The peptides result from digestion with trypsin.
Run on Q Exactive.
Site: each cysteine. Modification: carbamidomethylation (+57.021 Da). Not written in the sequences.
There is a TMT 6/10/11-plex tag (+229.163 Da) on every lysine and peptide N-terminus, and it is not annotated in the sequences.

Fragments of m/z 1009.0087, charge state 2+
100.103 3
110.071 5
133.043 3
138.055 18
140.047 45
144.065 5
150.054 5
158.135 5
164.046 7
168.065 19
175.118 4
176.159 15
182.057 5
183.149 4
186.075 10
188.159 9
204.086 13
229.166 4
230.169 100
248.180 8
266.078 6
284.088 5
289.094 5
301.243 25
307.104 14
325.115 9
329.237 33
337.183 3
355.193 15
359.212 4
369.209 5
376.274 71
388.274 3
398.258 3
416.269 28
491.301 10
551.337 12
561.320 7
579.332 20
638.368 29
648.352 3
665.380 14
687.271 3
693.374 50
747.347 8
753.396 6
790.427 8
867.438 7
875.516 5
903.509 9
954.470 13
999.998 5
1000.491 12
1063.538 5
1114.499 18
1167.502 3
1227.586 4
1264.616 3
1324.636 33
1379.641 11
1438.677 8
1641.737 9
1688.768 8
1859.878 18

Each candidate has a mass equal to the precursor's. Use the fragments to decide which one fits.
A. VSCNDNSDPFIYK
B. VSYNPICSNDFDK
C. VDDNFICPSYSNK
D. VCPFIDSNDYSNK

B fits best. For the b and y ions, the match counts are 5 for A, 21 for B, 4 for C and 4 for D.

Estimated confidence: confident, 99%
Fragment annotation: {"imm(C(cam))": 133.04, "intact tag": 230.17, "a1": 301.24, "b1": 329.24, "y1": 376.27, "a2": 388.27, "b2-H2O": 398.26, "b2": 416.27, "y2": 491.30, "a3": 551.34, "b3-H2O": 561.32, "b3": 579.33, "y3": 638.37, "a4": 665.38, "PICSND internal": 687.27, "b4": 693.37, "y4": 753.40, "b5": 790.43, "y5": 867.44, "a6": 875.52, "b6": 903.51, "y6": 954.47, "precursor-H2O^2+": 1000.00, "precursor-NH3^2+": 1000.49, "b7": 1063.54, "y7": 1114.50, "y8": 1227.59, "b9": 1264.62, "y9": 1324.64, "b10": 1379.64, "y10": 1438.68, "b12": 1641.74, "y12": 1688.77}